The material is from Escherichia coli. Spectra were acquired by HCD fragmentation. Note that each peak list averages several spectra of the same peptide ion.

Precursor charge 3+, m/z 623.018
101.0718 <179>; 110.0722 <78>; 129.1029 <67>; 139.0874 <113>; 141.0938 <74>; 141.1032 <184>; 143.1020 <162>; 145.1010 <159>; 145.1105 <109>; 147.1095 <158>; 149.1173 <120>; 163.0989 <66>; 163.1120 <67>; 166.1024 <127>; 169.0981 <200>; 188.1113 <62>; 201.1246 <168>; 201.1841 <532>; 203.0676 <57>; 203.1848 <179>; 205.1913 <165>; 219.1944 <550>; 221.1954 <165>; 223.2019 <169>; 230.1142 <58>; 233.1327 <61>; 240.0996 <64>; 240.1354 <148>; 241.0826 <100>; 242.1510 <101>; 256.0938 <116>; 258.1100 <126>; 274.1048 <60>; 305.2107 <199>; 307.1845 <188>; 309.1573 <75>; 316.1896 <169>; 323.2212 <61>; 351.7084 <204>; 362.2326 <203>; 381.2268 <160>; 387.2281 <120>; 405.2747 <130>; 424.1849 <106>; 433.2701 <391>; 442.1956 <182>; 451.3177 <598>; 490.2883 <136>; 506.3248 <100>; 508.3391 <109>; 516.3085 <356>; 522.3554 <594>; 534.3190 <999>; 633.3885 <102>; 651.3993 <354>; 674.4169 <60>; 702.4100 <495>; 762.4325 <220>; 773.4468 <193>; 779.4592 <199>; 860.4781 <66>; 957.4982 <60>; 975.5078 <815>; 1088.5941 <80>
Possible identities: {"[iTRAQ8plex]-GATPAASDIQEAK[iTRAQ8plex]": "99%"}
Modified residues: an iTRAQ 8-plex tag on the N-terminus and an iTRAQ 8-plex tag on K13
Formula: C66[13C]14H135N21[15N]2O27
Calculated mass: 1866.0308 Da
Bonds covered: 11 of 12
Order taken from the database: P4-A5
Fragment matches:
- 101.0718: Imm-Q
- 141.1032: PA-CO internal
- 169.0981: PA internal
- 203.0676: SD internal
- 230.1142: AAS internal
- 240.0996: QE-H2O internal
- 240.1354: PAA internal
- 242.1510: IQ internal
- 256.0938: ASD-H2O internal
- 258.1100: QE internal
- 274.1048: ASD internal
- 305.2107: cleaved tag
- 362.2326: b1+
- 381.2268: y4-H2O++
- 405.2747: a2+
- 433.2701: b2+
- 442.1956: PAASD internal
- 451.3177: y1+
- 506.3248: a3+
- 516.3085: b3-H2O+
- 522.3554: y2+
- 534.3190: b3+
- 633.3885: y3-H2O+
- 651.3993: y3+
- 674.4169: a5+
- 702.4100: b5+
- 762.4325: y4-NH3+
- 773.4468: b6+
- 779.4592: y4+
- 860.4781: b7+
- 957.4982: b8-H2O+
- 975.5078: b8+
- 1088.5941: b9+